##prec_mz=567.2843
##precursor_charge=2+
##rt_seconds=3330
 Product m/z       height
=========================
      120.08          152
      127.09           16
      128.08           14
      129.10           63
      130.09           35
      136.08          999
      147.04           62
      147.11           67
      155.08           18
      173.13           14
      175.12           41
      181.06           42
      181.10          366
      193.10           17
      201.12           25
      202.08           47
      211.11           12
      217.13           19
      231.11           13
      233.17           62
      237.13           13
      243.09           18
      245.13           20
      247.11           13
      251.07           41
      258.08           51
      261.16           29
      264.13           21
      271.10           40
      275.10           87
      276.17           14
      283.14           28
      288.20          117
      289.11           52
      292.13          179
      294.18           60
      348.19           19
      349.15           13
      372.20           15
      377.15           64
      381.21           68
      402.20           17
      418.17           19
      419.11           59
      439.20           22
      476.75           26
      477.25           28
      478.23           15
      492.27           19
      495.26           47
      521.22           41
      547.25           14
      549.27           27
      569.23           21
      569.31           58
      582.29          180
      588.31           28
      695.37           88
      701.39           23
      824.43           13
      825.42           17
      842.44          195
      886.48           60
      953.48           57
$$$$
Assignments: 147.11 -> y1 +K, 294.18 -> y2 +F, 381.21 -> y3 +S, 495.26 -> y4 +N, 582.29 -> y5 +S, 695.37 -> y6 +I, 348.19 -> y6++, 842.44 -> y7 +F, 292.13 -> b2 +YQ, 439.20 -> b3 +F, 129.10 -> y1-H2O, 130.09 -> y1-NH3, 276.17 -> y2-H2O, 477.25 -> y4-H2O, 478.23 -> y4-NH3, 824.43 -> y7-H2O, 953.48 -> y8-NH3, 476.75 -> y8-H2O++, 275.10 -> b2-NH3, 264.13 -> a2, 173.13 -> internal IS-CO, 201.12 -> internal IS, 202.08 -> internal SN, 233.17 -> internal FI-CO, 261.16 -> internal FI, 271.10 -> internal SNS-H2O, 289.11 -> internal SNS, 349.15 -> internal NSF, 402.20 -> internal ISNS, 120.08 -> immonium F, 136.08 -> immonium Y
Rank 1: YQFISNSFK
How sure: near certain, 99%
Also possible: -
Modified residues: none
Molecular formula: C54H76N12O15
Monoisotopic mass: 1132.5553 Da
Error: -1.1 ppm
Share of listed intensity explained: 66%
Backbone bonds with an ion: 7 of 8
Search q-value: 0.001
From protein: Concanavalin A-like lectin/glucanases superfamily protein (GCM10007049_21980, A0A918Q0M4)
Organism: Echinicola pacifica
Residues whose order the peaks leave open: Y1-Q2

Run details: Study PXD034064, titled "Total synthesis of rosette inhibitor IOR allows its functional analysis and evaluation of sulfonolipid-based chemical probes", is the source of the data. The peptides result from digestion with trypsin.